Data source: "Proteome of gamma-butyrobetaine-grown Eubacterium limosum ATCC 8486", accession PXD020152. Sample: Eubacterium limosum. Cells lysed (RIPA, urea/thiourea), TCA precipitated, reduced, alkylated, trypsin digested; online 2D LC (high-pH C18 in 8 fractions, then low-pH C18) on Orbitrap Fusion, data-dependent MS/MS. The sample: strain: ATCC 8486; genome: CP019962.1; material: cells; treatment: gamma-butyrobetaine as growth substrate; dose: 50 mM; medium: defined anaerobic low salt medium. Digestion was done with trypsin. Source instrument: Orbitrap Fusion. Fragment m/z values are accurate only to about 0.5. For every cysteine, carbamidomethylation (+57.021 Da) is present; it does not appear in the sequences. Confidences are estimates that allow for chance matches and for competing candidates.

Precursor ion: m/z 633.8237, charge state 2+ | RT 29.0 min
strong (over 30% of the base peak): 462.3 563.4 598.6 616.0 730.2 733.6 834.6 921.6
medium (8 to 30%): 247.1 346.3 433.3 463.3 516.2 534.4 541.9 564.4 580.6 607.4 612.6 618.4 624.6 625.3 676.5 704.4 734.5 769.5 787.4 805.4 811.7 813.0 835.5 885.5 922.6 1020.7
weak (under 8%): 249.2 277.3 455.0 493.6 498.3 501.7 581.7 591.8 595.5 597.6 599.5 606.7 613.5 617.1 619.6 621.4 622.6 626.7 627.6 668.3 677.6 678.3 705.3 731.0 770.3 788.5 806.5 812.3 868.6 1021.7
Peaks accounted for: y(4) at 462.3 | y(5) at 563.4 | y(6) at 676.5 | y(7) at 733.6 | y(8) at 834.6 | y(9) at 921.6 | y(10) at 1020.7 | b(2) at 247.1 | b(3) at 346.3 | b(4) at 433.3 | b(5) at 534.4 | b(7) at 704.4 | b(8) at 805.4 | y(2)-NH3 at 277.3 | b(8)-H2O at 787.4 | y(4) isotope at 463.3 | y(5) isotope at 564.4 | y(6) isotope at 677.6 | b(7) isotope at 705.3 | y(7) isotope at 734.5 | b(8)-H2O isotope at 788.5 | b(8) isotope at 806.5 | y(8) isotope at 835.5 | y(9) isotope at 922.6 | y(10) isotope at 1021.7
Proposed sequence: MDVSTGLTPAFK
Assignment confidence: confident
Modifications: none | Formula: C56H91N13O18S | Error: +0.2 ppm | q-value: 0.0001 | Residues the ladder does not order: M1-D2, P9-K12